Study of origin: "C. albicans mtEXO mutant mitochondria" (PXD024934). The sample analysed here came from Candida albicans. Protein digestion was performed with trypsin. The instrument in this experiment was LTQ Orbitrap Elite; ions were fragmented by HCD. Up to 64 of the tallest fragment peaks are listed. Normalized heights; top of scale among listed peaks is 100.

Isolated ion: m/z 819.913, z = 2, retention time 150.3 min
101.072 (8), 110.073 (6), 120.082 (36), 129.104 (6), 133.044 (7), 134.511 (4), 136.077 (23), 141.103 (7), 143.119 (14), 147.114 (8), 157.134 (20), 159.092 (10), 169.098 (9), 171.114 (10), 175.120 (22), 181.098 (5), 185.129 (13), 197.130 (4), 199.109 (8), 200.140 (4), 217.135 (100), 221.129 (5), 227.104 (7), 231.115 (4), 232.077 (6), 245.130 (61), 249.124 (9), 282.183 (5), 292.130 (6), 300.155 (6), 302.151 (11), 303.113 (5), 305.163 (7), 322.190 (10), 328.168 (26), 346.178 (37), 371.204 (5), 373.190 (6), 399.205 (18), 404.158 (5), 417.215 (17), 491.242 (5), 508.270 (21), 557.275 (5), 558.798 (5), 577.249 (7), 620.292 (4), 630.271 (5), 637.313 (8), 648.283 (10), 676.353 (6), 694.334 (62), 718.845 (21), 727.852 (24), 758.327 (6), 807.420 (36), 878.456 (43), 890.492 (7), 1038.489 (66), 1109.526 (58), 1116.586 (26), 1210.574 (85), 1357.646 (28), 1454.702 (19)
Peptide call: IAPFTAC(cam)AIGEWFR - 99%
Modified residues: carbamidomethylation on C7 | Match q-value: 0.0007 | Protein: ATP synthase subunit alpha (ATP1, A0A1D8PDC4) | Position in protein: 283-296 | Species: Candida albicans | Observed mass: 1637.811 Da
Fragment annotation: {"217.135": "int. PF-CO", "1210.574": "y10", "1038.489": "y8", "694.334": "y5", "245.130": "int. PF", "1109.526": "y9", "878.456": "y7", "346.178": "int. PFT", "120.082": "immonium F", "807.420": "y6", "1357.646": "y11", "328.168": "int. PFT-H2O", "727.852": "y12^2", "175.120": "y1", "718.845": "y12-H2O^2", "508.270": "y3", "157.134": "a2", "1454.702": "y12", "417.215": "int. APFT", "143.119": "int. IG-CO", "185.129": "b2", "171.114": "int. IG", "322.190": "y2", "159.092": "immonium W", "648.283": "int. PFTAC(cam)A", "169.098": "int. AP", "249.124": "int. FT", "637.313": "y4", "133.044": "immonium C(cam)", "305.163": "y2-NH3", "141.103": "int. AP-CO", "577.249": "int. PFTAC(cam)", "300.155": "int. IGE", "232.077": "int. AC(cam)", "282.183": "b3", "491.242": "y3-NH3", "303.113": "int. AC(cam)A", "221.129": "int. FT-CO", "231.115": "int. FT-H2O", "620.292": "y4-NH3"}